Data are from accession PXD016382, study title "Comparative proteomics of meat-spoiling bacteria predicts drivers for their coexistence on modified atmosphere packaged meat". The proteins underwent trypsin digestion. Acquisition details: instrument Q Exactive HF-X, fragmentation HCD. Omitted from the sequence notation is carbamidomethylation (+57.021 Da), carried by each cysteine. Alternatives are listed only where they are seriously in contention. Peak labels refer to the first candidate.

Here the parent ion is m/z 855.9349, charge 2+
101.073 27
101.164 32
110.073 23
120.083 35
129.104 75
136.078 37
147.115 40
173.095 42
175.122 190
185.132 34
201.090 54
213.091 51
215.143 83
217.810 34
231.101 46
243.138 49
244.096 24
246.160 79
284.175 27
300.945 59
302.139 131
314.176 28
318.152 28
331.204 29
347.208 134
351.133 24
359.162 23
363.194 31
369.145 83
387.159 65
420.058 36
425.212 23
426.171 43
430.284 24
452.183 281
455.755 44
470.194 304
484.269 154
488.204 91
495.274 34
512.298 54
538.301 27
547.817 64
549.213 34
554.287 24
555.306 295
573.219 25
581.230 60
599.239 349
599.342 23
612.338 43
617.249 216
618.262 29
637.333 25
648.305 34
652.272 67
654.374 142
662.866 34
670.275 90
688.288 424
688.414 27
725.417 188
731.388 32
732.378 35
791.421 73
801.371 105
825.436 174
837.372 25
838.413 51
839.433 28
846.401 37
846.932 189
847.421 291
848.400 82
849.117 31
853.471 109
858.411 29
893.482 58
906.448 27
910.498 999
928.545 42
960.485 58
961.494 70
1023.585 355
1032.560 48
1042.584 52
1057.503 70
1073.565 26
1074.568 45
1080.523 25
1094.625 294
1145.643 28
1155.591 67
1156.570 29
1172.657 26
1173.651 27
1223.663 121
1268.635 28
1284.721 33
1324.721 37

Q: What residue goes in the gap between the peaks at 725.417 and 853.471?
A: The residue matching the gap of 128.054 is glutamine (Q), residue mass 128.059.

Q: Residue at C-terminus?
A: R (arginine).

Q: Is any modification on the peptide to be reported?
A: The answer is yes: cyclisation to pyroglutamate on the N-terminus.

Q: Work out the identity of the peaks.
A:
101.073 → Imm-Q
110.073 → Imm-H
173.095 → int TA
175.122 → y1
185.132 → int AI
201.090 → int EA
213.091 → int TE-H2O
231.101 → int TE
246.160 → y2
302.139 → int TEA
314.176 → int EAI
347.208 → y3
359.162 → a4
369.145 → b4-H2O
387.159 → b4
455.755 → y9++
470.194 → b5-H2O
484.269 → y4
488.204 → b5
512.298 → y10++
547.817 → y11++
555.306 → y5
599.239 → b6-H2O
612.338 → y12++
617.249 → b6
654.374 → y6
662.866 → y13++
670.275 → b7-H2O
688.288 → b7
725.417 → y7
791.421 → y16-H2O++
801.371 → b8
846.932 → prec-H2O++
847.421 → prec-NH3++
853.471 → y8
858.411 → b9
893.482 → y9-NH3
910.498 → y9
1023.585 → y10
1057.503 → b11
1094.625 → y11
1156.570 → b12
1223.663 → y12
1324.721 → y13

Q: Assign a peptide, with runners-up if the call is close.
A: [-17.0265]-QSSTTEAIGQAVAHTAR (secure, 99%)